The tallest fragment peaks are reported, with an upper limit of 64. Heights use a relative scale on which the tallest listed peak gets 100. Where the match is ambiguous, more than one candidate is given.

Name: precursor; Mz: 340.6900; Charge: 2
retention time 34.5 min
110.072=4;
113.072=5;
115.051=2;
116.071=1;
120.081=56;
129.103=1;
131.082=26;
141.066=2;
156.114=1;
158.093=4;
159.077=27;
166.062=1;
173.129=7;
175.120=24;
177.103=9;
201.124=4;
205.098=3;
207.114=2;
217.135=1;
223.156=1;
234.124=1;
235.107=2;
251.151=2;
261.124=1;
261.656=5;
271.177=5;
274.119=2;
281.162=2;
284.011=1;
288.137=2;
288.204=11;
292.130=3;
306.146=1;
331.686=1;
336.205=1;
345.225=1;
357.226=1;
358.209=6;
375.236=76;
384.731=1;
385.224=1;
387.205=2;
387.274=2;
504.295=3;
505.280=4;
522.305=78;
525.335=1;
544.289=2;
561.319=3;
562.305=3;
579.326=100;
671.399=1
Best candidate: TGFSIR
Posterior probability: 99%
Precursor mass error: +0.2 ppm
Matched intensity: 93%
Cleavages seen: 5 of 5
Observed mass: 679.365 Da
Residues the ladder does not order: none
Peaks accounted for:
| m/z | ion |
|---|---|
| 120.08 | imm(F) |
| 131.08 | a2 |
| 141.07 | b2-H2O |
| 158.09 | y1-NH3 |
| 159.08 | b2 |
| 173.13 | internal SI-CO |
| 175.12 | y1 |
| 177.10 | internal GF-CO |
| 201.12 | internal SI |
| 205.10 | internal GF |
| 207.11 | internal FS-CO |
| 235.11 | internal FS |
| 261.66 | y4++ |
| 271.18 | y2-NH3 |
| 274.12 | internal GFS-H2O |
| 281.16 | y5-H2O++ |
| 288.14 | b3-H2O |
| 288.20 | y2 |
| 292.13 | internal GFS |
| 306.15 | b3 |
| 331.69 | precursor-H2O++ |
| 357.23 | y3-H2O |
| 358.21 | y3-NH3 |
| 375.24 | y3 |
| 504.30 | y4-H2O |
| 505.28 | y4-NH3 |
| 522.31 | y4 |
| 561.32 | y5-H2O |
| 562.31 | y5-NH3 |
| 579.33 | y5 |

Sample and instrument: The sample was obtained from Homo sapiens. Protein cleavage by trypsin. The method of fragmentation was HCD.